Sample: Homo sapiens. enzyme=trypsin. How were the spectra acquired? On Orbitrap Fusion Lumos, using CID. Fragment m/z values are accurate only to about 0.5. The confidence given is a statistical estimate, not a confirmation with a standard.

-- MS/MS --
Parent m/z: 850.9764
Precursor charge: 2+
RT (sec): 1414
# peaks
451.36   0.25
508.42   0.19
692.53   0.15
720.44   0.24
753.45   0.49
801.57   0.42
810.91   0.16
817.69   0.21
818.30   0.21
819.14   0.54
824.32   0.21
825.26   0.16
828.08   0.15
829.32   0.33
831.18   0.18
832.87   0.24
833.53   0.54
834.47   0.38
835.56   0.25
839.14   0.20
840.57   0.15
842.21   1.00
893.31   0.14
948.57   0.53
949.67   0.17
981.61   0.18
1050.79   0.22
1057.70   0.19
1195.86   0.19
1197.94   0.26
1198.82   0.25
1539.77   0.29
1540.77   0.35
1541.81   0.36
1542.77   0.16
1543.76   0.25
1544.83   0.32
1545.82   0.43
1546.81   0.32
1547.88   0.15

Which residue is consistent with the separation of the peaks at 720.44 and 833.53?
A residue mass of 113.08, that of leucine or isoleucine (L/I), matches the observed gap of 113.09.

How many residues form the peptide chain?
Peptide length = 10 residues.

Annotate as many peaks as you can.
451.36: y1 +K[TMTpro]
508.42: y2 +G
753.45: y4 +NM
981.61: y6 +LD
720.44: b4
833.53: b5 +L
948.57: b6 +D
692.53: a4
842.21: parent-H2O 2+
949.67: b6 isotope

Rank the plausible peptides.
[TMTpro]-STNILDNMGK[TMTpro] (confidence 0.99)

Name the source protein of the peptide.
WD repeat and HMG-box DNA-binding protein 1 (WDHD1, O75717), residues 932 to 941.

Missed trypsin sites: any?
No site was missed.

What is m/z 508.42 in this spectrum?
m/z 508.42 is due to y2, that is, the last 2 residues (GK), charge 1+.

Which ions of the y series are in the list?
y1, y2, y4 and y6.